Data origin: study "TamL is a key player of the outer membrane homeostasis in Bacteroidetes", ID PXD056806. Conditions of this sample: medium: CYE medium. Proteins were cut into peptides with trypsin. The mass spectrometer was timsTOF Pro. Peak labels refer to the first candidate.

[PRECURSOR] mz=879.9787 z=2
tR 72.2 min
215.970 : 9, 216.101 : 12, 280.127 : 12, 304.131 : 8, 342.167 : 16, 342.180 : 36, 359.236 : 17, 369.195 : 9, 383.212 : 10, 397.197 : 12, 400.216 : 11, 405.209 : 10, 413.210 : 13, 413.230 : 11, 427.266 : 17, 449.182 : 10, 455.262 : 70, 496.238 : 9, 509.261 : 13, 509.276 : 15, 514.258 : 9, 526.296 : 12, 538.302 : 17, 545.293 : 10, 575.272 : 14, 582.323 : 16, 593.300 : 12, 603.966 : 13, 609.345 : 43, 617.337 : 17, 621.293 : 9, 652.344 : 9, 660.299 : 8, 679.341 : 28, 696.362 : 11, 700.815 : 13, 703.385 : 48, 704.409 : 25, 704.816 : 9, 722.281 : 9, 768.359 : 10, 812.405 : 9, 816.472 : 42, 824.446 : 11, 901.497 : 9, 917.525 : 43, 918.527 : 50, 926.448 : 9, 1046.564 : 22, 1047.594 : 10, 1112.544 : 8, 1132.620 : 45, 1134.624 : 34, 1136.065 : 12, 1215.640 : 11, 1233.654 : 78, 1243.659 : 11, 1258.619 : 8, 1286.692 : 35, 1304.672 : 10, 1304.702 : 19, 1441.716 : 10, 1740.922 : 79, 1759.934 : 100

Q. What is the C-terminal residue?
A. Arginine, R.

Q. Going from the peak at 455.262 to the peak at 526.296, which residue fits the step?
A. The gap equals 71.034 and corresponds to alanine (A), which has a residue mass of 71.037.

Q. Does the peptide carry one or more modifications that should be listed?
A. No, none.

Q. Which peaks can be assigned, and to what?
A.
| m/z | ion |
|---|---|
| 359.236 | y3 |
| 703.385 | y7 |
| 816.472 | y8 |
| 917.525 | y9 |
| 1132.620 | y11 |
| 1233.654 | y12 |
| 617.337 | y12 2+ |
| 1304.702 | y13 |
| 342.180 | b3 |
| 455.262 | b4 |
| 526.296 | b5 |
| 1215.640 | y12-H2O |
| 1286.692 | y13-H2O |
| 509.276 | b5-NH3 |
| 609.345 | b6-H2O |
| 696.362 | b7-H2O |
| 926.448 | b9-NH3 |
| 427.266 | a4 |
| 400.216 | int NLAT |

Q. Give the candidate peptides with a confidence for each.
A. INNLATSQTLAMAALAR - near certain, 99%

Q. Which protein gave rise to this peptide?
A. Aminotransferase (BKM63_09740, A0A1J7CK13), residues 9 to 25; number of other genes with the same peptide: 1.

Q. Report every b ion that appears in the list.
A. b3, b4 and b5.

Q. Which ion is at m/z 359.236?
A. m/z 359.236 is y3: the last 3 residues (LAR), charge 1+.